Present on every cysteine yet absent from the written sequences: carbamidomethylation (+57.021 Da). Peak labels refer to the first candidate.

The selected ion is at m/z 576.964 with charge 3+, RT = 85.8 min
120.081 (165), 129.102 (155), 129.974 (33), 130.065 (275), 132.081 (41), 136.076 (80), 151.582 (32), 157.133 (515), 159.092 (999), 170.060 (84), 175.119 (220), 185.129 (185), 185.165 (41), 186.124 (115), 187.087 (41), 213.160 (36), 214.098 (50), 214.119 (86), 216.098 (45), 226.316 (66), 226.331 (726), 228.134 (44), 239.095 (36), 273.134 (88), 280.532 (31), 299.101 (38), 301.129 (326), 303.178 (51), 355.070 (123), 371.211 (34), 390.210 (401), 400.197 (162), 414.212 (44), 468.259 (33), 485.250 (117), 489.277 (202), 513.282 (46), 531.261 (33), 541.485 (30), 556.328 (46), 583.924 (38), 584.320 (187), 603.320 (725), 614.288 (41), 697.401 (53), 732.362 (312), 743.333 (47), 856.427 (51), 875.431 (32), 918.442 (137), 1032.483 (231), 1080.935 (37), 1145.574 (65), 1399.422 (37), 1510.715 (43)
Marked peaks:
175.119  y1
303.178  y2
390.210  y3
489.277  y4
603.320  y5
732.362  y6
918.442  y7
1032.483  y8
1145.574  y9
185.129  b2
371.211  b3
485.250  b4
584.320  b5
697.401  b6
157.133  a2
556.328  a5
185.165  int(VI-CO)
186.124  int(NV-CO)
213.160  int(VI)
214.119  int(NV)
216.098  int(SQ)
228.134  int(IN)
273.134  int(WN-CO)
301.129  int(WN)
400.197  int(WNV)
414.212  int(IWN)
513.282  int(IWNV)
159.092  immonium W
Top candidate: AIWNVINWENVSQR
Est. probability: 99%
PTMs: none
Monoisotopic mass: 1727.8744 Da
Intensity explained: 70%
Backbone bonds with an ion: 12 of 13
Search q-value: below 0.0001
From protein: Superoxide dismutase [Mn], mitochondrial (Sod2, P07895)
Organism: Rattus norvegicus
Observed mass: 1727.870 Da
Order taken from the database: A1-I2

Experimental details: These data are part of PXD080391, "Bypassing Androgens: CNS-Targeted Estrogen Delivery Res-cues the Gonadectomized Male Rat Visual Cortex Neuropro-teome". Sample origin: Rattus norvegicus. Conditions of this sample: strain: Brown Norway; material: visual cortex; treatment: orchiectomy. The enzyme used for digestion was trypsin. Spectra were acquired on Orbitrap Exploris 480.